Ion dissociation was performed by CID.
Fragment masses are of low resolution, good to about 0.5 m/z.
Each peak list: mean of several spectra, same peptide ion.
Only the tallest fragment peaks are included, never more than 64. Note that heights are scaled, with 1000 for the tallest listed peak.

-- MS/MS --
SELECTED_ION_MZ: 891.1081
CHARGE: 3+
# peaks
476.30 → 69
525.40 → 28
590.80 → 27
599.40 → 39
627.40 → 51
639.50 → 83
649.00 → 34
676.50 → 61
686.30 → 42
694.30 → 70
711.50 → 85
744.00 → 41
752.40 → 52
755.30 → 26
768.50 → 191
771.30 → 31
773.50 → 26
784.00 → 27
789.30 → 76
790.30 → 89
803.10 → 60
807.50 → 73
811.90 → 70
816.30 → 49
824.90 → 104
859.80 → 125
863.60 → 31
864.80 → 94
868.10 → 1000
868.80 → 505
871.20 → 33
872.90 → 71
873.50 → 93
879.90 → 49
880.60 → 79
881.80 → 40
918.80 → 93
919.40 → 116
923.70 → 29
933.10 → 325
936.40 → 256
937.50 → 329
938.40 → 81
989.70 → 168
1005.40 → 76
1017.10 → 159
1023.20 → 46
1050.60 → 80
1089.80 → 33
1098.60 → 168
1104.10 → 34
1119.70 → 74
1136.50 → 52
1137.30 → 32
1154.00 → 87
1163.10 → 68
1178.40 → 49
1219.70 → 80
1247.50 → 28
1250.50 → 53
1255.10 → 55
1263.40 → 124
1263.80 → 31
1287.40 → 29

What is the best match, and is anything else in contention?
YSNTDLLESLNDQQIGQLYELSK [99%]

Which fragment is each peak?
868.10 b15²⁺; 868.80 y15²⁺; 937.50 y8; 933.10 y16²⁺; 936.40 b8; 768.50 y13²⁺; 989.70 y17²⁺; 1098.60 b19²⁺; 1017.10 b18²⁺; 1263.40 b22²⁺; 919.40 b8-NH3; 824.90 y14²⁺; 790.30 b7-NH3; 1154.00 y20²⁺ or b20-H2O²⁺; 711.50 y12²⁺; 639.50 y5; 938.40 y8 M+1; 1219.70 b21²⁺; 1050.60 y9; 880.60 y7; 807.50 b7; 694.30 b6; 476.30 y4; 1163.10 b20²⁺; 752.40 y6; 1136.50 b10; 1137.30 b10 M+1

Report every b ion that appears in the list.
b6, b7, b8, b10, b15, b18, b19, b20, b21 and b22.

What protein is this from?
Succinate dehydrogenase assembly factor 3, mitochondrial (SPBP23A10.03c, Q9P7Y2), residues 84 to 106.

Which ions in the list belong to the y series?
y4, y5, y6, y7, y8, y9, y12, y13, y14, y15, y16 and y17.